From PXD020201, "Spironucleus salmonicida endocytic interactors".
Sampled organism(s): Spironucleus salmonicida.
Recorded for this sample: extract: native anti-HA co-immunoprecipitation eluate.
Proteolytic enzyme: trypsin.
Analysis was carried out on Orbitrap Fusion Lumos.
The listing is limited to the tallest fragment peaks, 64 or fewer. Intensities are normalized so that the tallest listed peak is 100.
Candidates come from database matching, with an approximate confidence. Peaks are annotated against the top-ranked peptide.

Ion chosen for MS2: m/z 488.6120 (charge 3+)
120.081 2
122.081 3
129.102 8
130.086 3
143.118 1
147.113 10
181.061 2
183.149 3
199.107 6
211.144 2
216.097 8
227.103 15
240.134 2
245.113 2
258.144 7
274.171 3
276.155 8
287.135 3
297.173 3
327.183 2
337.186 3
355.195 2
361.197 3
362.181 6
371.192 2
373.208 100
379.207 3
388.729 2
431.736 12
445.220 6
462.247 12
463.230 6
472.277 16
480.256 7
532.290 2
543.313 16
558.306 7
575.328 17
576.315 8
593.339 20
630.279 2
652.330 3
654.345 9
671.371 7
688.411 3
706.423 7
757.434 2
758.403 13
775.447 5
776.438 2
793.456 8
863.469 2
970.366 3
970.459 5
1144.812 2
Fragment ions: {"y1": 147.11, "y2": 276.16, "y3": 373.21, "y4": 472.28, "y5": 543.31, "y6": 671.37, "y7": 758.40, "b3": 379.21, "b4": 480.26, "b5": 593.34, "b5++": 297.17, "b6": 706.42, "b7": 793.46, "y1-H2O": 129.10, "y1-NH3": 130.09, "y2-H2O": 258.14, "y3-H2O": 355.20, "y6-NH3": 654.35, "y6-H2O++": 327.18, "y7-NH3++": 371.19, "b3-H2O": 361.20, "b3-NH3": 362.18, "b4-H2O": 462.25, "b4-NH3": 463.23, "b5-H2O": 575.33, "b5-NH3": 576.32, "b6-H2O": 688.41, "b7-H2O": 775.45, "internal PE-CO": 199.11, "internal SQ": 216.10, "internal PE": 227.10, "internal SQA": 287.14}
Best hit: QLHTLLSQAVPEK, probability 99%
Molecular formula: C65H110N18O20
Mass error: -0.1 ppm
Matched intensity: 82%
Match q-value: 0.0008
Organism: Spironucleus salmonicida